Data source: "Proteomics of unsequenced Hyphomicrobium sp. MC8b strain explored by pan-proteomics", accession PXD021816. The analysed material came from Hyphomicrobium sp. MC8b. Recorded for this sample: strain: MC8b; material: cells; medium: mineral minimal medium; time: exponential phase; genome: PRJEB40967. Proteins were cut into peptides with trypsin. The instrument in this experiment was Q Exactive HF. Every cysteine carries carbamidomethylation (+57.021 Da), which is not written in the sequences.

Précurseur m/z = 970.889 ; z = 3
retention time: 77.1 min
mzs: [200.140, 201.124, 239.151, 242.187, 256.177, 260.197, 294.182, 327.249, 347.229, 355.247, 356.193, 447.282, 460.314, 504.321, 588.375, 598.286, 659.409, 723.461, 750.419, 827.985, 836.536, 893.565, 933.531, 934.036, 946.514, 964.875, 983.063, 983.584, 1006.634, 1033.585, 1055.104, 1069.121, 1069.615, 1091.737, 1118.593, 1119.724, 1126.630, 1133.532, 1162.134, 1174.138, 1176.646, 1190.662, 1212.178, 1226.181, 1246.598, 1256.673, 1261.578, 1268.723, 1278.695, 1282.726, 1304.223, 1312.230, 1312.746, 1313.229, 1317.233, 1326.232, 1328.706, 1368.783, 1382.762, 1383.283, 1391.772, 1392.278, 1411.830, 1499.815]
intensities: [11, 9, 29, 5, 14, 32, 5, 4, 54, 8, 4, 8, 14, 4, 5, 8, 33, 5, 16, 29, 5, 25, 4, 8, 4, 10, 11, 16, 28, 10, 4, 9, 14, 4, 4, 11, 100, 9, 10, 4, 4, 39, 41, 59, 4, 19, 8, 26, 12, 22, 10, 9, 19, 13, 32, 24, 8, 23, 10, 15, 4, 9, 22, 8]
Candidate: VRVPLGTIGIIYESRPNVTADAGALSLK
Probability: 99%
Lower-ranked matches: none close
Mods: none
Calculated monoisotopic mass: 2909.6338 Da
Share of listed intensity explained: 75%
Bonds covered: 20 of 27
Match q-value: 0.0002
Protein match: Gamma-glutamyl phosphate reductase (proA, A0A1I7MTP2)
Residues: 121-148
Order taken from the database: V1-R2, P4-T7, Y12-E13, S14-R15, P16-N17
Ions assigned: 1126.630 b21^2+ | 1226.181 b24^2+ | 347.229 y3 | 1190.662 b23^2+ | 659.409 y7 | 1317.233 b26-H2O^2+ | 260.197 y2 | 239.151 b2-NH3 | 827.985 b15^2+ | 1006.634 b10 | 893.565 b9 | 1326.232 b26^2+ | 1282.726 b25^2+ | 1411.830 b13 | 1256.673 y13 | 750.419 y15^2+ | 460.314 y4 | 1069.615 b20^2+ iso1 | 256.177 b2 | 1278.695 y25^2+ | 1119.724 b11 | 983.063 b18^2+ | 964.875 precursor-H2O^3+ | 1033.585 b19^2+ | 1382.762 b27^2+ | 1162.134 b22^2+ | 201.124 int(VT) | 1069.121 b20^2+ | 1499.815 y15 | 934.036 b17^2+ iso1 | 598.286 int(PNVTAD) | 355.247 b3 | 447.282 b9^2+ | 588.375 y6 | 242.187 y2-H2O | 723.461 b7 | 836.536 b8 | 946.514 y10 | 327.249 a3 | 933.531 b17^2+ | 1091.737 a11